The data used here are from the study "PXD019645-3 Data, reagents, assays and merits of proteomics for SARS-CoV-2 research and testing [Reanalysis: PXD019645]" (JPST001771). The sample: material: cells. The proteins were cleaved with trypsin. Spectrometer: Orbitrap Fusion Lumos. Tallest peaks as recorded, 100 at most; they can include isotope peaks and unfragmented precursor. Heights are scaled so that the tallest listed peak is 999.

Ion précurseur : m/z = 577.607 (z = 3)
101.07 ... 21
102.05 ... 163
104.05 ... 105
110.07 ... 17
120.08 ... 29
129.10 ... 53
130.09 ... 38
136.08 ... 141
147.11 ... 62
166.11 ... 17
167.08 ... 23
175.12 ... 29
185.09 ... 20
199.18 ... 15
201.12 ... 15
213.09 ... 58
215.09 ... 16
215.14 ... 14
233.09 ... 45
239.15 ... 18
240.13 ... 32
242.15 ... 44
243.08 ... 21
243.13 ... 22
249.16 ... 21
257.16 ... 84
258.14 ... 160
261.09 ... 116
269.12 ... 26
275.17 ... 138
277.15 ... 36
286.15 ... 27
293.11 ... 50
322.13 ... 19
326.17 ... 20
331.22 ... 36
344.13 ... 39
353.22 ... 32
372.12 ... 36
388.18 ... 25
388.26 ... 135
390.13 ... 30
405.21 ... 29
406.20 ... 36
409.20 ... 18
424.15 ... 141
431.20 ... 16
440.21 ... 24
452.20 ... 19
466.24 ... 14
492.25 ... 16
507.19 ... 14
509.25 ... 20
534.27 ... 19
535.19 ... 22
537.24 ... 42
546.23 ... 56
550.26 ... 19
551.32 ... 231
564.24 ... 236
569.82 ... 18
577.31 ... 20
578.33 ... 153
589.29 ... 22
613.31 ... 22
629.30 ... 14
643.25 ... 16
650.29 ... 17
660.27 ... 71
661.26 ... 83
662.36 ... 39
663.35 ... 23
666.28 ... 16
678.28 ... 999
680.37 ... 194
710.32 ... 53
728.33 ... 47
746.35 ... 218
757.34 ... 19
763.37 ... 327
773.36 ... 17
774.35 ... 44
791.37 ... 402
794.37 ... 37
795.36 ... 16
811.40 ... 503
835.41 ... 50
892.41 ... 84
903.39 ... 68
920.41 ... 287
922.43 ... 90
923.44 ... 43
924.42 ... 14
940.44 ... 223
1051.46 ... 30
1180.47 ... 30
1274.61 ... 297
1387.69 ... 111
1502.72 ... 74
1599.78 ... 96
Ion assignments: 678.28: b5, 811.40: y6, 791.37: b6, 763.37: a6, 920.41: b7, 564.24: b4, 551.32: y4, 940.44: y7, 102.05: a1, 258.14: y2-NH3, 136.08: immonium Y, 424.15: internal MEY, 275.17: y2, 388.26: y3, 261.09: internal EM, 104.05: immonium M, 922.43: y7-H2O, 257.16: y2-H2O, 892.41: a7, 661.26: b5-NH3, 660.27: b5-H2O, 903.39: b7-NH3, 147.11: y1, 546.23: b4-H2O, 129.10: y1-H2O, 293.11: internal EY, 233.09: internal EM-CO, 242.15: internal LQ, 774.35: b6-NH3, 537.24: internal MEYL, 130.09: y1-NH3, 794.37: y6-NH3, 277.15: internal YL, 406.20: y6^2, 372.12: internal EME-H2O, 1051.46: b8, 390.13: internal EME, 405.21: internal YLQ, 286.15: b2, 269.12: b2-NH3, 243.13: internal LE, 249.16: internal YL-CO, 243.08: internal EM-H2O, 101.07: immonium Q, 452.20: b7-NH3^2, 650.29: a5, 773.36: b6-H2O, 431.20: b3-H2O, 215.14: internal LE-CO
Putative peptide: ERYDNLEMEYLQK (confident, 99%)
Formula: C75H115N19O26S
Theoretical neutral mass: 1729.7981 Da
Explained intensity: 72%
Residues the ladder does not order: E1-R2, Y3-D4